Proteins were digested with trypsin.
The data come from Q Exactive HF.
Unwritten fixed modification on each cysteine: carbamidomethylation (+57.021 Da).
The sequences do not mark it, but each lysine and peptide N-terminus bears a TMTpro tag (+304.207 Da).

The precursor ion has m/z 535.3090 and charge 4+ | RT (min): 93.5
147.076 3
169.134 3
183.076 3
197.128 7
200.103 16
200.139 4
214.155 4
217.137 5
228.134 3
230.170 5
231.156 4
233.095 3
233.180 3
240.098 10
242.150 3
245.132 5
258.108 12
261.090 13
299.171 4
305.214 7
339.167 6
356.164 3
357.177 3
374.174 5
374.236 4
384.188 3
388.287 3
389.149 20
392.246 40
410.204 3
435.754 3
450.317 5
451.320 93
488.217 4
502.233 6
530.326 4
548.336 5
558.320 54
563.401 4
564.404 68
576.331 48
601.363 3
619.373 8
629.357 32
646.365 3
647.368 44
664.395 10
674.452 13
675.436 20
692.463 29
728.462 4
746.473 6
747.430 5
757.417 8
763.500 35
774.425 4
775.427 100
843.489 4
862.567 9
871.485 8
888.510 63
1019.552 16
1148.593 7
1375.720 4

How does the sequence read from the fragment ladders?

From precursor m/z 535.3090 and charge 4+, the neutral mass comes to 2137.207 Da.

y series, reading in from the C-terminus, initial value water plus a proton (19.018):
y1 451.320: +432.302 = K(+304.21)
y2 564.404: +113.084 = L/I
y3 692.463: +128.059 = Q
y4 763.500: +71.037 = A
y5 862.567: +99.067 = V
Remaining mass between the last y ion and MH+: 1275.65 = residues not identified by this step

Take a proton (1.007) as the start and read the b series from the N-terminus:
b1 392.246: +391.239 = S with the terminal +304.21
b3 576.331: +184.085 = maybe P + S; order not shown
b4 647.368: +71.037 = A
b5 775.427: +128.059 = Q
b6 888.510: +113.083 = L/I
b7 1019.552: +131.042 = M
b8 1148.593: +129.041 = E
b10 1375.720: +227.127 = maybe A + R, or L/I + N, or Q + V; order not shown

Across the two ladders, b 1148.593 to the complement of y 862.567: 128.06 = Q

What the steps support is S<gap 184.085>AQLMEQVAQLK; they leave the rest open. Any L could be I.

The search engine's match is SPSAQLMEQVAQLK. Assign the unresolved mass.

Gap 184.085 -> PS (184.085)
The peptide's calculated mass is 2137.206 Da.

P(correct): 99%
Fragment assignments:
200.103  internal-AQ
200.139  internal-QV-CO
214.155  internal-QL-CO
217.137  internal-LM-CO
228.134  internal-QV
233.095  internal-ME-CO
240.098  internal-EQ-H2O
242.150  internal-QL
245.132  internal-LM
258.108  internal-EQ
261.090  internal-ME
299.171  internal-QVA
305.214  tag ion
339.167  internal-EQV-H2O
356.164  internal-LME-H2O
357.177  internal-EQV
374.174  internal-LME
384.188  internal-PSAQ
389.149  internal-MEQ
392.246  b1
451.320  y1
488.217  internal-MEQV
502.233  internal-QLME
548.336  a3
558.320  b3-H2O
564.404  y2
576.331  b3
619.373  a4
629.357  b4-H2O
647.368  b4
674.452  y3-H2O
675.436  y3-NH3
692.463  y3
746.473  y4-NH3
747.430  a5
757.417  b5-H2O
763.500  y4
775.427  b5
862.567  y5
871.485  b6-NH3
888.510  b6
1019.552  b7
1148.593  b8
1375.720  b10